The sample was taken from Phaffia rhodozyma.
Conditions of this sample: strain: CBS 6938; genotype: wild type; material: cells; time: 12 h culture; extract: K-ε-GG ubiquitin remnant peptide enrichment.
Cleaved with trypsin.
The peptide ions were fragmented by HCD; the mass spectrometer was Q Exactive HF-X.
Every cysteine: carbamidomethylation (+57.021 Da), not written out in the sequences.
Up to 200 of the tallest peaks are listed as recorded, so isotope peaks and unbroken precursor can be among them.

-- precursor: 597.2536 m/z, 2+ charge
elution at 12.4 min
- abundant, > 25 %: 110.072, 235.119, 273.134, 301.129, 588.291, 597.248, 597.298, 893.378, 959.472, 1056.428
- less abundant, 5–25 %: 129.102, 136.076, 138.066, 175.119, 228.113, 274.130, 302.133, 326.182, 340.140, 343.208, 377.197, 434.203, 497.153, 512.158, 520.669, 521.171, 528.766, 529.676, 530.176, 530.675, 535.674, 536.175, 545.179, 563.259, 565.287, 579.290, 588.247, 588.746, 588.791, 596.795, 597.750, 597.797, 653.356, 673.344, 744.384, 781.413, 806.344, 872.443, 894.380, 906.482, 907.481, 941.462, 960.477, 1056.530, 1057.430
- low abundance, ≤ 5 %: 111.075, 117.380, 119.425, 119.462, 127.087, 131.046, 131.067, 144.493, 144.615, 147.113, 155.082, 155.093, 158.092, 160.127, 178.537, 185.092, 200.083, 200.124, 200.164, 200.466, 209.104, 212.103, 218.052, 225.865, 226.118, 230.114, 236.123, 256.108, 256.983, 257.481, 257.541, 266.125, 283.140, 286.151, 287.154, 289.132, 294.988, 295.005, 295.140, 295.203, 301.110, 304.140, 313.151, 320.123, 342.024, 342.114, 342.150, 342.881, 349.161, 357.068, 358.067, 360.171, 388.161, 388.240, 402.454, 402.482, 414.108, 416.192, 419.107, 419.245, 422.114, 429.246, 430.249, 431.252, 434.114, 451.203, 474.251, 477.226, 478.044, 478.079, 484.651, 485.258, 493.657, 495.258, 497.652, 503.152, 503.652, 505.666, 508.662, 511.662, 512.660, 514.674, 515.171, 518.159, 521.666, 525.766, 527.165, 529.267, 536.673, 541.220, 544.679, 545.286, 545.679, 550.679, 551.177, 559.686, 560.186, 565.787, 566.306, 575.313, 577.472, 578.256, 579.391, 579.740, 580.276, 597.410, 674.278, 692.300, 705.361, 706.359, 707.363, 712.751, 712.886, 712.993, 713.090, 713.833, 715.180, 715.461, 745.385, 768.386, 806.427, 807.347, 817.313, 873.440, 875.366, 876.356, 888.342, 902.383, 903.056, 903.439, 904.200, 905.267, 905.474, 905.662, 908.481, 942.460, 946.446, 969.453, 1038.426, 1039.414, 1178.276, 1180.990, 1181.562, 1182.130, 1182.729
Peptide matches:
1. HYSNEGEAMR (0.99)
Mods: none
Theoretical neutral mass: 1192.4931 Da
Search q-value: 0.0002
Measured neutral mass: 1192.493 Da
Matched peaks:
* 110.072 = H immonium
* 893.378 = y(8)
* 301.129 = b(2)
* 273.134 = a(2)
* 894.380 = y(8) iso1
* 175.119 = y(1)
* 563.259 = y(5)
* 806.344 = y(7)
* 136.076 = Y immonium
* 377.197 = y(3)
* 588.247 = prec-18^2+
* 588.746 = prec-18^2+ iso1
* 302.133 = b(2) iso1
* 875.366 = y(8)-18
* 876.356 = y(8)-17
* 388.161 = b(3)
* 111.075 = H immonium iso1
* 1038.426 = y(9)-18
* 807.347 = y(7) iso1
* 692.300 = y(6)
* 289.132 = y(2)-17
* 360.171 = a(3)
* 1039.414 = y(9)-17
* 888.342 = b(8)
* 158.092 = y(1)-17
* 817.313 = b(7)
Further peaks fit a co-eluting peptide: HPSQAQAMPAR, charge 2, m/z 597.30; its peaks: b(2) 235.119, y(3) 343.208, y(4) 474.251, y(5) 545.286, y(6) 673.344, y(7) 744.384, y(8) 872.443, y(9) 959.472, y(10) 1056.530